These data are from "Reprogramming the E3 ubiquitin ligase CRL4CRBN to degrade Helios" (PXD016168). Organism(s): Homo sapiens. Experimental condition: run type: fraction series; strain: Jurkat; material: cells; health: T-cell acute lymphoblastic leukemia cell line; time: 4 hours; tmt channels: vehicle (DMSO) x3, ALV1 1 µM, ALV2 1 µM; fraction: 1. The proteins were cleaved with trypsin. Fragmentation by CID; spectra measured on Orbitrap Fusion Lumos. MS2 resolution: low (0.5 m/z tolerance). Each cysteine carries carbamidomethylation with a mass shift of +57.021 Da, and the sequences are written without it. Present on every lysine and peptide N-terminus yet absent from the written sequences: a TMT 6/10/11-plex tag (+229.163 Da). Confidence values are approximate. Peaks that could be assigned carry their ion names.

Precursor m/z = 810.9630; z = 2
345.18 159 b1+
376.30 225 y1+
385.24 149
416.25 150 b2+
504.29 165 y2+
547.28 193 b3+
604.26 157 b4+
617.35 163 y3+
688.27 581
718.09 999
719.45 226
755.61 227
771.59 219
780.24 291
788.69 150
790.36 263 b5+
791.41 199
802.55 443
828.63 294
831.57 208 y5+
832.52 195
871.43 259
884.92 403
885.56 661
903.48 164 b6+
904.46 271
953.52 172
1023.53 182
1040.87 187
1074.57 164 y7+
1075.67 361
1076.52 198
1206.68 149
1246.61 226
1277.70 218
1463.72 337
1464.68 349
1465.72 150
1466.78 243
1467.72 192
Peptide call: DAMGWLTLQK
Match probability: 99%
Other contenders: none close
Molecular formula: C68[13C]8H123N15[15N]2O19S | Calculated mass: 1619.9111 Da | Precursor mass error: +0.2 ppm | Explained intensity: 19% | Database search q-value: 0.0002 | Protein match: Nesprin-2 (SYNE2, Q8WXH0) | Taxon: Homo sapiens | Precursor neutral mass: 1619.911 Da | Residues whose order the peaks leave open: none